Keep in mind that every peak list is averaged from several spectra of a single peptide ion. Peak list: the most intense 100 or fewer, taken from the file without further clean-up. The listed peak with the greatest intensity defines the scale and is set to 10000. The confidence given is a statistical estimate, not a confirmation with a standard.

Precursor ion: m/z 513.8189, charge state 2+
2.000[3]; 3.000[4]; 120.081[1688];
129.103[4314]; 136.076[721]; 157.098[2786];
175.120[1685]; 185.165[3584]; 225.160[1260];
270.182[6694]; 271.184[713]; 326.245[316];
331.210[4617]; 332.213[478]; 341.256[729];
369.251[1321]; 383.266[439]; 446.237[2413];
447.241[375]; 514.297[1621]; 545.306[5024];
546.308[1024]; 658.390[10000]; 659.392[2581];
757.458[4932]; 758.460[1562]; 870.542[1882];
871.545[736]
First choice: GVLVLVDGVR
Confidence in the match: 99%
Modified residues: none; Monoisotopic mass: 1025.6233 Da; Bond coverage: 7 of 9
Fragment annotation:
a2: 129.103
b2: 157.098
y1: 175.120
b3: 270.182
b3+i: 271.184
LVL internal: 326.245
y3: 331.210
y3+i: 332.213
a4: 341.256
b4: 369.251
y4: 446.237
y4+i: 447.241
y5: 545.306
y5+i: 546.308
y6: 658.390
y6+i: 659.392
y7: 757.458
y7+i: 758.460
y8: 870.542
y8+i: 871.545

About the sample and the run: Species of origin: Escherichia coli. Fragmentation | HCD.